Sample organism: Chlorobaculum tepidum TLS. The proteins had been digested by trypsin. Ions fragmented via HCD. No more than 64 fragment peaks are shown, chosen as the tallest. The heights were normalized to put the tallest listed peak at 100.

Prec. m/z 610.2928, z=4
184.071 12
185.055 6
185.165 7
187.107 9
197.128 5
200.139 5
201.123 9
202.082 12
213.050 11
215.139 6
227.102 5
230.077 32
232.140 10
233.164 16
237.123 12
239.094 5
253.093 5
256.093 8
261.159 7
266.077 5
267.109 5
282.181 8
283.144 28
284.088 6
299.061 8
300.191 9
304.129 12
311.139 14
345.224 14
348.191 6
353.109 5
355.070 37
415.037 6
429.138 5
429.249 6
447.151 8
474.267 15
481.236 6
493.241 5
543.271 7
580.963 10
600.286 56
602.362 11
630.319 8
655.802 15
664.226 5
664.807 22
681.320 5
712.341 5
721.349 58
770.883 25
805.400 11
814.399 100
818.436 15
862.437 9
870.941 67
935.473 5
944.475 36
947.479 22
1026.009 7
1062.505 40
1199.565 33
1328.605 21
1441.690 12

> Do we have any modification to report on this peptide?
Nope.

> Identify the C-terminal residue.
R, that is, arginine.

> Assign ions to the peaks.
internal-SV at 187.11, internal-LS at 201.12, a2 at 202.08, b2-NH3 at 213.05, b2 at 230.08, y2 at 232.14, internal-FL-CO at 233.16, internal-HD at 253.09, internal-FL at 261.16, internal-EH at 267.11, internal-LSV-H2O at 282.18, internal-YF-CO at 283.14, internal-LSV at 300.19, internal-YF at 311.14, y3 at 345.22, internal-FLS at 348.19, y4 at 474.27, y12 3+ at 481.24, y14 3+ at 543.27, y15 3+ at 580.96, y10 2+ at 600.29, y5 at 602.36, y11-H2O 2+ at 655.80, y11 2+ at 664.81, y12-H2O 2+ at 712.34, y12 2+ at 721.35, y13 2+ at 770.88, y14-H2O 2+ at 805.40, y14 2+ at 814.40, y7 at 818.44, y15 2+ at 870.94, y16-H2O 2+ at 935.47, y16 2+ at 944.48, y8 at 947.48, y17 2+ at 1026.01, y9 at 1062.51, y10 at 1199.57, y11 at 1328.61, y12 at 1441.69

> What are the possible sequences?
{"NDGTYFLSVLEHDESEKELGR": "99%"}

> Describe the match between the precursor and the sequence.
By calculation the m/z is 610.2922, which means an error of +1.0 ppm.

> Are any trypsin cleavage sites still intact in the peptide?
1 in total, after K17.